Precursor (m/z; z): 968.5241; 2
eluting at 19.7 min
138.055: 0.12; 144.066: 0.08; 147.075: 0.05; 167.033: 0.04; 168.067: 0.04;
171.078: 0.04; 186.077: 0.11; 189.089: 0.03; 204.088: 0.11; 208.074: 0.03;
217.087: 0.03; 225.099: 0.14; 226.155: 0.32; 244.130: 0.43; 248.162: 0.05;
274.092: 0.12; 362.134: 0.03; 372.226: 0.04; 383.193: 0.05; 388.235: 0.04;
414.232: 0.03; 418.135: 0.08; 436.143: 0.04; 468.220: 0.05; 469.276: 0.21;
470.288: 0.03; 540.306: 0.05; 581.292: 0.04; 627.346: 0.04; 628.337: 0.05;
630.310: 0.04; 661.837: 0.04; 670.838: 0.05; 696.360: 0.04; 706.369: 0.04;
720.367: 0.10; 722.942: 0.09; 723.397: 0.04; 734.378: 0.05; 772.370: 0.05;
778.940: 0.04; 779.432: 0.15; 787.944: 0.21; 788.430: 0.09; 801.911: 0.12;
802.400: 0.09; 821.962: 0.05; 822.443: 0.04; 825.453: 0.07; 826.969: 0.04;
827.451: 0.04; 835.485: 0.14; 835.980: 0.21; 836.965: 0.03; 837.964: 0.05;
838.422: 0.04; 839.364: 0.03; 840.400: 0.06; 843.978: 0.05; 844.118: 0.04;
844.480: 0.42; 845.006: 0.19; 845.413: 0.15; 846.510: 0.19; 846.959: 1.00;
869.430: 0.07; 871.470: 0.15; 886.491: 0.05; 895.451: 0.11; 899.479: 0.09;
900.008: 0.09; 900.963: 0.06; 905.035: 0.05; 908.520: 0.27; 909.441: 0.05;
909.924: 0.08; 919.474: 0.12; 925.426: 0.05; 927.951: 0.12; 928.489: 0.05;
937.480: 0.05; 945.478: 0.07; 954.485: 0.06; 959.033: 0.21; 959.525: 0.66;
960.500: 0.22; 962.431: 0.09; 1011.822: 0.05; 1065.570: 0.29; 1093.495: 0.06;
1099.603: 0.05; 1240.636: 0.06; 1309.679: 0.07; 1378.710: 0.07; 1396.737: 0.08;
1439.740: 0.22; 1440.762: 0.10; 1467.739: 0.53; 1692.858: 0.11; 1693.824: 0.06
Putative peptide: AQSGPVRSGPKPFSAPKPQ, probability 99%
Formula: C86H138N26O25; Precursor error: +0.5 ppm; Share of listed intensity explained: 34%; Backbone bonds with an ion: 9 of 18; Protein's organism: Homo sapiens; Precursor neutral mass: 1935.034 Da
Peak assignments: [(147.075, "y1"), (244.130, "y2"), (372.226, "y3"), (469.276, "y4"), (540.306, "y5"), (627.346, "y6"), (734.378, "b15++"), (787.944, "y15-H2O++"), (788.430, "y15-NH3++"), (825.453, "y16++"), (837.964, "b17-H2O++"), (846.959, "b17++"), (871.470, "y8"), (886.491, "b18-H2O++"), (919.474, "b10-H2O"), (937.480, "b10"), (959.525, "prec-H2O++"), (1065.570, "b11"), (1309.679, "b13"), (1378.710, "b14-H2O"), (1396.737, "b14")]

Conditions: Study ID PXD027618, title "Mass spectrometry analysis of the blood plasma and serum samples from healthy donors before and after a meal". Organism of origin: Homo sapiens. Experimental condition: material: blood serum; clinical group: healthy; extract: endogenous peptides (below 10 kDa ultrafiltrate, C18 desalted). Digestion protocol: none (no protease). Data acquired on Q Exactive HF.